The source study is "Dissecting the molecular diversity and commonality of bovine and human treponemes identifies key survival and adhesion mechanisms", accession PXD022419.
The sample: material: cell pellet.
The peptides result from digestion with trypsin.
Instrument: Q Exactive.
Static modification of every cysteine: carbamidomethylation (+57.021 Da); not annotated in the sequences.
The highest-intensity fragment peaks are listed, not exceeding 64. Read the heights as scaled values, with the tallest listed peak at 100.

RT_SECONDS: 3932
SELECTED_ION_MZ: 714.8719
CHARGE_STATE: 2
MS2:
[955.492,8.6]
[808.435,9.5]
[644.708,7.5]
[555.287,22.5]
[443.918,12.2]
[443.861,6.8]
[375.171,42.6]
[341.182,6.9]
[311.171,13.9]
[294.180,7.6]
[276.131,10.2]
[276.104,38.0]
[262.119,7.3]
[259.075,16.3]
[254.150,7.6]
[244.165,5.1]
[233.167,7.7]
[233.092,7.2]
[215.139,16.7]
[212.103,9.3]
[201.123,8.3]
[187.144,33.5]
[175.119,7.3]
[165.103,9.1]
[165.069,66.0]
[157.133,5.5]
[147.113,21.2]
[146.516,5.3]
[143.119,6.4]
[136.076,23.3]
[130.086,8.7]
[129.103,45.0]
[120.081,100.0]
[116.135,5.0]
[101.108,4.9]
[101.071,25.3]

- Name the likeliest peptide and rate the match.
  - M[Oxidation]QVVFGPVFNFK	99%

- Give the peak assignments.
  101.071 [Q immonium], 101.108 [K immonium], 120.081 [F immonium], 129.103 [y1-H2O], 130.086 [y1-NH3], 147.113 [y1], 212.103 [b2-CH4SO], 254.150 [internal-GPV], 259.075 [b2-NH3], 262.119 [internal-FN], 276.104 [b2], 294.180 [y2], 311.171 [b3-CH4SO], 375.171 [b3], 555.287 [y4], 808.435 [y7], 955.492 [y8]

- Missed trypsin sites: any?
  The peptide contains none.

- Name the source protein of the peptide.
  Uncharacterized protein (FUT82_14265, A0A0B7GWS4, Treponema phagedenis), residues 254 to 265.

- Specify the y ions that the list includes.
  y1, y2, y4, y7 and y8.